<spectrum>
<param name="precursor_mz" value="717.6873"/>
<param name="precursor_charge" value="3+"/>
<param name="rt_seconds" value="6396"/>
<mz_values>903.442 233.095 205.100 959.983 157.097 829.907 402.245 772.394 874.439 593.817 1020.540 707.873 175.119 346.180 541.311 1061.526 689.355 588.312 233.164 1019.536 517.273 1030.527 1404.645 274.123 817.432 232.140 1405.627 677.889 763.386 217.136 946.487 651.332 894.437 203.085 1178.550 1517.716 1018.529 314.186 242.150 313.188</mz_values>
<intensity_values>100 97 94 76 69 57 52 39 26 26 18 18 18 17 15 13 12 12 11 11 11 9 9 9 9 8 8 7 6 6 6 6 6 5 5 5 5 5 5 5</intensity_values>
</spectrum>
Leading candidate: TMIFDEIDRGVGGATADAVGR
ID confidence: secure, 99%
Elemental formula: C90H147N27O32S
Error: -1.2 ppm
Share of listed intensity explained: 84%
Backbone bonds with an ion: 16 of 20
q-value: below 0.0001
Species: Ruegeria pomeroyi
Order not shown by the fragments: T1-M2, G12-A14, A18-V19
Peak identities: 157.097 int. GV; 175.119 y1; 205.100 a2; 232.140 y2; 233.095 b2; 314.186 y3-17; 346.180 b3; 402.245 y4; 517.273 y5; 588.312 y6; 593.817 y13^2; 651.332 y14^2; 689.355 y7; 707.873 y15^2; 763.386 y16-18^2; 772.394 y16^2; 829.907 y17^2; 874.439 y10; 894.437 y18-18^2; 903.442 y18^2; 959.983 y19^2; 1030.527 y12; 1178.550 b10

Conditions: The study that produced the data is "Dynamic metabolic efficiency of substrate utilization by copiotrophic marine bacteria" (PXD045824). Species listed for the study: Alteromonas macleodii and Ruegeria pomeroyi DSS-3. Experimental condition: strain: DSS-3; material: cells; medium: acetate. Proteolysis: trypsin. What were the spectra measured on? Orbitrap Fusion.